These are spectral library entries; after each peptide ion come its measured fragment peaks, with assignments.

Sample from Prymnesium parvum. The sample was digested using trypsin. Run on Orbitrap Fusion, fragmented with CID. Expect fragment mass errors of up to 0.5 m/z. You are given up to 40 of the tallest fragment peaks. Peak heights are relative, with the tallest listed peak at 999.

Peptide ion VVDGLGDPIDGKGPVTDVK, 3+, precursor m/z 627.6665
199.16 / 43 (b2)
246.25 / 25 (y2)
286.17 / 11
314.25 / 21 (b3)
385.25 / 42
450.86 / 16
456.35 / 24 (a5)
484.31 / 65 (b5)
485.29 / 11 (b5 isotope)
541.36 / 11 (b6)
594.73 / 10
613.54 / 78 (y12++)
656.36 / 18 (b7)
671.11 / 41 (y13++)
699.36 / 283 (y14++)
699.92 / 99
755.93 / 27 (y15++)
756.47 / 14
784.50 / 102 (y16++)
785.06 / 39
818.63 / 47 (b17++)
833.03 / 23 (y17-H2O++)
842.17 / 999 (y17++)
843.47 / 10 (y8)
891.50 / 28 (y18++)
892.05 / 11
Certainty: 99%

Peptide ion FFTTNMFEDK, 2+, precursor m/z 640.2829
230.14 / 47
262.19 / 49 (y2)
267.19 / 294 (a2)
268.14 / 118
295.16 / 238 (b2)
296.20 / 112
391.19 / 46 (y3)
396.20 / 67 (b3)
397.23 / 45
479.27 / 34 (b4-H2O)
480.20 / 30
484.23 / 37 (y8-H2O++)
484.76 / 50
538.31 / 62 (y4)
539.25 / 73
622.78 / 111
623.25 / 85
629.20 / 68
629.74 / 28
631.45 / 58 (precursor-H2O++)
631.81 / 999
632.30 / 405
635.03 / 92
670.30 / 42
739.35 / 33
783.36 / 53 (y6)
784.37 / 67
795.86 / 43
845.95 / 70
846.47 / 219
846.98 / 32
884.41 / 73 (y7)
885.43 / 132
886.37 / 28
968.53 / 29
985.45 / 287 (y8)
986.48 / 757
987.55 / 241
1133.52 / 30 (b9)
1134.54 / 34
Certainty: 99%

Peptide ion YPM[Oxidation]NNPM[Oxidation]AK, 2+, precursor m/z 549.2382
214.08 / 86
233.12 / 66 (a2)
253.10 / 91
261.04 / 53 (b2)
272.15 / 61
285.19 / 189
313.24 / 102
384.20 / 59
419.16 / 140 (y7++)
435.79 / 118
462.24 / 146 (y4)
467.74 / 451 (y8++)
478.05 / 75
484.92 / 49
485.39 / 937
495.17 / 79
501.70 / 176
508.83 / 57
517.20 / 999
522.29 / 67 (b4)
531.20 / 365
532.23 / 243
539.76 / 127
540.23 / 217 (precursor-H2O++)
540.73 / 143
542.90 / 52
576.24 / 83 (y5)
631.35 / 151
636.26 / 70 (b5)
666.88 / 600
667.45 / 85
690.35 / 95 (y6)
716.34 / 112 (b6-NH3)
716.80 / 50
751.92 / 212
752.43 / 95
773.32 / 51
825.40 / 48
837.33 / 145 (y7)
844.52 / 69
Certainty: 99%

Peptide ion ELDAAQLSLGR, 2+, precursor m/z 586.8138
232.10 / 248 (y2)
340.16 / 222 (b3-H2O)
345.20 / 246 (y3)
411.20 / 232 (b4-H2O)
425.23 / 165
432.35 / 999 (y4)
433.23 / 165 (y4 isotope)
438.28 / 130
446.65 / 147
478.32 / 370
482.33 / 254 (b5-H2O)
488.30 / 127
497.13 / 233
497.76 / 230
498.27 / 184
510.35 / 166
545.37 / 540 (y5)
568.82 / 169
569.56 / 200
574.42 / 174
577.23 / 287
577.80 / 545 (precursor-H2O++)
610.28 / 122 (b6-H2O)
632.35 / 176
673.48 / 390 (y6)
675.44 / 158
723.24 / 233
723.56 / 157
741.36 / 135 (b7)
744.50 / 330 (y7)
758.47 / 163
762.34 / 209
763.40 / 265
764.25 / 150
765.44 / 237
810.45 / 120 (b8-H2O)
864.57 / 108
865.53 / 209
866.46 / 159
930.58 / 238 (y9)
Certainty: 99%

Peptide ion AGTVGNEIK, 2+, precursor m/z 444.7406
147.13 / 16 (y1)
230.13 / 18
260.24 / 19 (y2)
283.23 / 22
301.20 / 15
311.19 / 35 (b4-H2O)
329.24 / 27 (b4)
365.75 / 21
371.75 / 68
380.75 / 53 (y7++)
400.23 / 12
409.21 / 11
426.28 / 15
427.28 / 17
435.23 / 26
435.77 / 999 (precursor-H2O++)
438.92 / 13
559.29 / 11
560.32 / 130 (y5)
566.38 / 13
572.28 / 24
586.32 / 10
631.35 / 15
659.45 / 46 (y6)
663.37 / 19
724.46 / 11
730.47 / 13
742.44 / 16
760.46 / 15
Certainty: 99%